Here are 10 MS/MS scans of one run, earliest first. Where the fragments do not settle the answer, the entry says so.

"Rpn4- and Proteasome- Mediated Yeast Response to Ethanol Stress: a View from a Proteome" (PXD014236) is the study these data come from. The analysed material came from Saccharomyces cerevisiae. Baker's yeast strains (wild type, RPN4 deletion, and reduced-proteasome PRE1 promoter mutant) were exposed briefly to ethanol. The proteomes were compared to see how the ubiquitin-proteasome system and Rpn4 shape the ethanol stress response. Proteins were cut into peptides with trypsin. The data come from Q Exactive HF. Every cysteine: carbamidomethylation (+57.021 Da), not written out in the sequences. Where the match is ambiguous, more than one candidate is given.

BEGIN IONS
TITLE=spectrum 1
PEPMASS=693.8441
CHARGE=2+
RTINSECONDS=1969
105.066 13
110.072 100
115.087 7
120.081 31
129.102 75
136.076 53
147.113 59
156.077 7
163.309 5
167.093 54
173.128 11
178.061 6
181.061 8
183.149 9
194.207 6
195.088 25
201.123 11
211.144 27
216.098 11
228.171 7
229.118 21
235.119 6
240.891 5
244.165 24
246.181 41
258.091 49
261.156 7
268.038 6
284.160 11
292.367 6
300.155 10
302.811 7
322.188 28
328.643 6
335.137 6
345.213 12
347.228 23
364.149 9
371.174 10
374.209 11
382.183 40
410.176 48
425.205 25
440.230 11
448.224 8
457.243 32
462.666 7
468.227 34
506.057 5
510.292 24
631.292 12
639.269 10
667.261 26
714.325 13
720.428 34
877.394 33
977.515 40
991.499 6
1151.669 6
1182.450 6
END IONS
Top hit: SQGHPCPLYTVK
Reliability: 99%
Explained peaks: y1 147.113, y2 246.181, y3 347.228, y4 510.292, y6 720.428, y8 977.515, b2 216.098, b4 410.176, b6 667.261, b8 877.394, y1-H2O 129.102, y2-H2O 228.171, a4 382.183, a6 639.269, internal CPL 371.174, internal PLY 374.209, internal PCPL 468.227, internal PCPLY 631.292, imm. H 110.072, imm. Y 136.076

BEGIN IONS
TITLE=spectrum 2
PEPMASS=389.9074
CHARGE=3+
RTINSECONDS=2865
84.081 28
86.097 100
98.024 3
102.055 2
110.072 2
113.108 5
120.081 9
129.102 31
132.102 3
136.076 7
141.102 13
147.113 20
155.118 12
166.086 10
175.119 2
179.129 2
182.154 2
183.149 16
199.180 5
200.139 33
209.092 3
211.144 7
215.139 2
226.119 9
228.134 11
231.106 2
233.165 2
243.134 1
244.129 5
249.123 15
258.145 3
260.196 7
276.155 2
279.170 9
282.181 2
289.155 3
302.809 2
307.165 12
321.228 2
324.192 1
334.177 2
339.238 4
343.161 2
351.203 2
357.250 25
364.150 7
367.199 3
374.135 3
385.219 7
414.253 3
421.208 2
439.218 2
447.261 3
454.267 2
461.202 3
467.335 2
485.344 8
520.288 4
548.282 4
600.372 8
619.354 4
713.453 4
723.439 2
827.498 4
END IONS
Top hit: NLINIDKPIK
Reliability: 99%
Explained peaks: y1 147.113, y2 260.196, y3 357.250, y3++ 179.129, y4 485.344, y5 600.372, y6 713.453, y7 827.498, y7++ 414.253, b2 228.134, y1-H2O 129.102, y3-H2O 339.238, y4-H2O 467.335, b3-NH3 324.192, a2 200.139, internal PI-CO 183.149, internal PI 211.144, internal DK 244.129, internal NID 343.161, internal IDKP 454.267, imm. K-NH3 84.081, imm. L/I 86.097

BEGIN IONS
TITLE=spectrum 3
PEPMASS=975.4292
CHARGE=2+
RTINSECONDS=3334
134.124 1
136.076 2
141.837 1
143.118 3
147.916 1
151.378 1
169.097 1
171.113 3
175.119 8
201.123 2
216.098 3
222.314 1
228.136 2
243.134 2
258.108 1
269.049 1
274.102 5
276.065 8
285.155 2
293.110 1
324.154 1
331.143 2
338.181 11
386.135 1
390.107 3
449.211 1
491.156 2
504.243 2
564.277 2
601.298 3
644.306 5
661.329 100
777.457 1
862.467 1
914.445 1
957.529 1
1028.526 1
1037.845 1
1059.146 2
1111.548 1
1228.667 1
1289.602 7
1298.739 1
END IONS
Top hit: AVCDNTPSIDTDPPEYR
Reliability: 90%
Explained peaks: y1 175.119, y2 338.181, y4 564.277, y5 661.329, y11 1289.602, b2 171.113, b3 331.143, y3-H2O 449.211, y5-NH3 644.306, a2 143.118, internal SI 201.123, internal NT 216.098, internal CD 276.065, internal PPE 324.154, internal CDN 390.107, internal CDNT 491.156, imm. Y 136.076

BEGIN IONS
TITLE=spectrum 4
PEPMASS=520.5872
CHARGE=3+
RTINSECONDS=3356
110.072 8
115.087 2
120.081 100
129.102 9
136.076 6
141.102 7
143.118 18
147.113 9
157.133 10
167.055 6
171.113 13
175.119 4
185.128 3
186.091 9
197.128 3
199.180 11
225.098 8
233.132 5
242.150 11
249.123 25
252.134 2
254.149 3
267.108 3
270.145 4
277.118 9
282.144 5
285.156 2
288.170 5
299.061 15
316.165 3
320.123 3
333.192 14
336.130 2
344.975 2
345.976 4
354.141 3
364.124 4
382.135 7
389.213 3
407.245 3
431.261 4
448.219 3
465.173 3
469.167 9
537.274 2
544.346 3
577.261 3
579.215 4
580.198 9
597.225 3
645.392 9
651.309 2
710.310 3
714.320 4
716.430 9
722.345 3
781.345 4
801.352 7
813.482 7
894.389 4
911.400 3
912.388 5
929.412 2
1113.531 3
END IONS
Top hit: FEGIAIQSHEDWK
Reliability: 99%
Explained peaks: y1 147.113, y2 333.192, y3 448.219, y4 577.261, y5 714.320, y6 801.352, y7 929.412, y9 1113.531, b2 277.118, y1-H2O 129.102, y2-NH3 316.165, y7-H2O 911.400, y7-NH3 912.388, a2 249.123, internal GI-CO 143.118, internal IA-CO 157.133, internal GI 171.113, internal IA 185.128, internal SH 225.098, internal IQ 242.150, internal HE 267.108, internal SHE-H2O 336.130, internal SHE 354.141, internal HED-H2O 364.124, internal HED 382.135, internal SHED 469.167, imm. H 110.072, imm. F 120.081
Looks chimeric with: IIPATINGLK (2+, m/z 520.33): y4 431.261, y5 544.346, y6 645.392, y7 716.430, y8 813.482

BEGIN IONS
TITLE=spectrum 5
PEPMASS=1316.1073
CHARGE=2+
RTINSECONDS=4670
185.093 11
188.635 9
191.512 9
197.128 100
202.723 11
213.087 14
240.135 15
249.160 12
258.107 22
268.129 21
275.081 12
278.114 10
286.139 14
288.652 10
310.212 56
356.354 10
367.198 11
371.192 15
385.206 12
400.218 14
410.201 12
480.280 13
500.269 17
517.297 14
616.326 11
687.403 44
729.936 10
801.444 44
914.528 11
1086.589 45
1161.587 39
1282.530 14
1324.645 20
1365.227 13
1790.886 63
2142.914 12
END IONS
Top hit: STPVLYNCENEYSCINGIQELK
Reliability: 90%
Explained peaks: y4 517.297, y6 687.403, y7 801.444, y8 914.528, y10 1161.587, y11 1324.645, b3 286.139, b4 385.206, y4-NH3 500.269, b3-H2O 268.129, b4-H2O 367.198, b5-H2O 480.280, internal PVL 310.212, internal IQE 371.192

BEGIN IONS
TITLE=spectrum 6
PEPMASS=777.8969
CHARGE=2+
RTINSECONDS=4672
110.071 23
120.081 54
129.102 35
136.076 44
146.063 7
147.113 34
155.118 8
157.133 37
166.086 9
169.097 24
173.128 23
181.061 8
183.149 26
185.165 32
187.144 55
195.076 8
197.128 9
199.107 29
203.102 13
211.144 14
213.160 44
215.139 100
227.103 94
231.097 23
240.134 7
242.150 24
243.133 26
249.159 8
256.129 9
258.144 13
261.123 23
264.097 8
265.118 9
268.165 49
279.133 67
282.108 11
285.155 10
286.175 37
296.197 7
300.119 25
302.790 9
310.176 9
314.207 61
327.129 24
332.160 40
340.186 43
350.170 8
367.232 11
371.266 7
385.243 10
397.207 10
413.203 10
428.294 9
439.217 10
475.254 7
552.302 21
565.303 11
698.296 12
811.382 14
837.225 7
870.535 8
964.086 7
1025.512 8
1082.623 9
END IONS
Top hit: ETSLVTIIGEDSYK
Reliability: 90%
Explained peaks: y1 147.113, y2 310.176, y3 397.207, y6 698.296, y7 811.382, y9 1025.512, b2 231.097, y1-H2O 129.102, b3-H2O 300.119, b4-H2O 413.203, a2 203.102, imm. Y 136.076

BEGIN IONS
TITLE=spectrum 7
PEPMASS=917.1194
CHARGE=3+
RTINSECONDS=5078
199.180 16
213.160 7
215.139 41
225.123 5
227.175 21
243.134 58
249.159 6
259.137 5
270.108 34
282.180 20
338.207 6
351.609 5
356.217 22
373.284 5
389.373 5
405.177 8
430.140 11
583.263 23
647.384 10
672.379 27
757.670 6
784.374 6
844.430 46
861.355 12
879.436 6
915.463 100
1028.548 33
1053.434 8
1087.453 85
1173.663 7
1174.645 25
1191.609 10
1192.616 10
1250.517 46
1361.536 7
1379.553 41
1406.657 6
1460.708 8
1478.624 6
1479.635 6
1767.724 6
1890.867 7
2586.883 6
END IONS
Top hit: ILTSDGVTQTICPGDYIAGDNNGIVR
Reliability: 90%
Explained peaks: y6 672.379, y8 844.430, y10 1028.548, y11 1191.609, y14 1460.708, b2 227.175, a2 199.180, internal PGD 270.108, internal CPGD 430.140, y11 M+1 1192.616

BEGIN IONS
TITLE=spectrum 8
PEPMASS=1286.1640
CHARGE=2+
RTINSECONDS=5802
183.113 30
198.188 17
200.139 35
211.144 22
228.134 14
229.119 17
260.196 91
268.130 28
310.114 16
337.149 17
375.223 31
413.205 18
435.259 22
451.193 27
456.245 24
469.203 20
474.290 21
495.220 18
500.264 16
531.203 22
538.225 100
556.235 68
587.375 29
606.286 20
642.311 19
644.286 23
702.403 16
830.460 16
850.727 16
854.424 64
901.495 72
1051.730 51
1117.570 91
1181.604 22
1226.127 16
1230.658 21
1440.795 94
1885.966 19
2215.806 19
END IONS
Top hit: QVGSNSLSTEQPLITDAQDLVDLK
Reliability: 99%
Explained peaks: y2 260.196, y3 375.223, y4 474.290, y5 587.375, y6 702.403, y7 830.460, y8 901.495, y10 1117.570, y11 1230.658, y13 1440.795, y17 1885.966, b2 228.134, b3-NH3 268.130, b5-NH3 469.203, b6-NH3 556.235, a2 200.139, internal PL 211.144, internal DL 229.119, internal QDLV 456.245

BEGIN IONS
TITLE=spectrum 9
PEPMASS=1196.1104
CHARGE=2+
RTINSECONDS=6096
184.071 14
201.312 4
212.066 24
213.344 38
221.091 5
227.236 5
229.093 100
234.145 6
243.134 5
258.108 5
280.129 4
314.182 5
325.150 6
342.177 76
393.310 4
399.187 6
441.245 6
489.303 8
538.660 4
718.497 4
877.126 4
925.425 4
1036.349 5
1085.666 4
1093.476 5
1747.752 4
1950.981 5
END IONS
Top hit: NNIVPSVDNSYSLEQIEAALSK
Reliability: 60%
Explained peaks: y2 234.145, y5 489.303, y18 1950.981, b2 229.093, b3 342.177, b4 441.245, b2-NH3 212.066, b3-NH3 325.150, a3 314.182, internal LE 243.134, internal EQ 258.108, internal PSVD 399.187

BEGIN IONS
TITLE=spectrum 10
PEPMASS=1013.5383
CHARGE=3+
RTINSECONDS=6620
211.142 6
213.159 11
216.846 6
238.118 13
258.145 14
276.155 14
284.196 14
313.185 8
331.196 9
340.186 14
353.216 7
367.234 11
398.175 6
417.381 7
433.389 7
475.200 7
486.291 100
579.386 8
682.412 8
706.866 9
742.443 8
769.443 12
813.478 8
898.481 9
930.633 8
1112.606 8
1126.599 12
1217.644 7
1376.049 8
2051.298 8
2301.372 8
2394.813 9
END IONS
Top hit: VLALSLITNTCVVDSPASALDESPVPLEK
Reliability: 90%
Explained peaks: y2 276.155, y4 486.291, y6 682.412, y7 769.443, y8 898.481, y10 1126.599, b2 213.159, b3 284.196, y2-H2O 258.145, b6-H2O 579.386, internal PL 211.142, internal PLE 340.186